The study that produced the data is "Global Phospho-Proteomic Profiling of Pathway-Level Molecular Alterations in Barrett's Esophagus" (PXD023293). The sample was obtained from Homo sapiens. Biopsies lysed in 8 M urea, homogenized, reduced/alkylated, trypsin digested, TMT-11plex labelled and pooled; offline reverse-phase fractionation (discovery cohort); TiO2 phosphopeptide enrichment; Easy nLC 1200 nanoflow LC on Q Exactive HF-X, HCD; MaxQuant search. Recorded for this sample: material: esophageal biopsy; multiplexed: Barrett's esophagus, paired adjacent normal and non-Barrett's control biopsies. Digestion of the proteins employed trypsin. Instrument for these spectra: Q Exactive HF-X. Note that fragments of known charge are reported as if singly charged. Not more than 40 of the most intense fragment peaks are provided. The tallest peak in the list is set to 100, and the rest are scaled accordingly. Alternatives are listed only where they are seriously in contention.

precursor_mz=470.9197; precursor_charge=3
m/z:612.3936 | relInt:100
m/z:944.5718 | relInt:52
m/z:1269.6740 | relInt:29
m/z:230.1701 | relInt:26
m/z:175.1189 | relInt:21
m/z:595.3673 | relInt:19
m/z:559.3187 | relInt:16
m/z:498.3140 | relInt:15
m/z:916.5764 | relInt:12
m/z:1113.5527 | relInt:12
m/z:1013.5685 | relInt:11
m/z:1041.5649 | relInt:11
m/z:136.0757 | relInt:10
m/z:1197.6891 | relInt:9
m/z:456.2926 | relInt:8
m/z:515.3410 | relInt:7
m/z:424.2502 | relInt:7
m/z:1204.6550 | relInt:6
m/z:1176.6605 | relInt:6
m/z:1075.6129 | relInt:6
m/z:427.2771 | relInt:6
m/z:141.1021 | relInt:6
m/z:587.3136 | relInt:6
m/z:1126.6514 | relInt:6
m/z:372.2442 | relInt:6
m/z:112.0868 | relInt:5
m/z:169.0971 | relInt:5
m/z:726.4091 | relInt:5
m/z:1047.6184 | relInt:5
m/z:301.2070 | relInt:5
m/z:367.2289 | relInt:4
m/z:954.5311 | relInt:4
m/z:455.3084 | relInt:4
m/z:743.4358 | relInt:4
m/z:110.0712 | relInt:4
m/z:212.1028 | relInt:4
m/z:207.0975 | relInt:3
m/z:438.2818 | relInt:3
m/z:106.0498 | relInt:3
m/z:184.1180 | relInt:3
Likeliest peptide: (tmt)-HGYK(tmt)METS, 99%
Modifications: a TMT 6/10/11-plex tag on the N-terminus and a TMT 6/10/11-plex tag on K4 | Elemental formula: C56[13C]8H101N13[15N]2O18S | Mass error: -0.4 ppm | Explained intensity: 36% | Backbone bonds with an ion: 7 of 7 | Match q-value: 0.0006 | Organism: Homo sapiens
Explained peaks:
m/z:612.3936 | relInt:100 | ion:?
m/z:944.5718 | relInt:52 | ion:b4
m/z:1269.6740 | relInt:29 | ion:?
m/z:230.1701 | relInt:26 | ion:whole tag
m/z:175.1189 | relInt:21 | ion:?
m/z:595.3673 | relInt:19 | ion:?
m/z:559.3187 | relInt:16 | ion:a3
m/z:498.3140 | relInt:15 | ion:?
m/z:916.5764 | relInt:12 | ion:a4
m/z:1113.5527 | relInt:12 | ion:?
m/z:1013.5685 | relInt:11 | ion:?
m/z:1041.5649 | relInt:11 | ion:?
m/z:136.0757 | relInt:10 | ion:Imm-Y
m/z:1197.6891 | relInt:9 | ion:?
m/z:456.2926 | relInt:8 | ion:?
m/z:515.3410 | relInt:7 | ion:?
m/z:424.2502 | relInt:7 | ion:b2
m/z:1204.6550 | relInt:6 | ion:b6
m/z:1176.6605 | relInt:6 | ion:a6
m/z:1075.6129 | relInt:6 | ion:b5
m/z:427.2771 | relInt:6 | ion:?
m/z:141.1021 | relInt:6 | ion:?
m/z:587.3136 | relInt:6 | ion:b3
m/z:1126.6514 | relInt:6 | ion:?
m/z:372.2442 | relInt:6 | ion:?
m/z:112.0868 | relInt:5 | ion:?
m/z:169.0971 | relInt:5 | ion:?
m/z:726.4091 | relInt:5 | ion:?
m/z:1047.6184 | relInt:5 | ion:a5
m/z:301.2070 | relInt:5 | ion:?
m/z:367.2289 | relInt:4 | ion:b1
m/z:954.5311 | relInt:4 | ion:?
m/z:455.3084 | relInt:4 | ion:?
m/z:743.4358 | relInt:4 | ion:?
m/z:110.0712 | relInt:4 | ion:Imm-H
m/z:212.1028 | relInt:4 | ion:?
m/z:207.0975 | relInt:3 | ion:y2
m/z:438.2818 | relInt:3 | ion:?
m/z:106.0498 | relInt:3 | ion:y1
m/z:184.1180 | relInt:3 | ion:b1^2+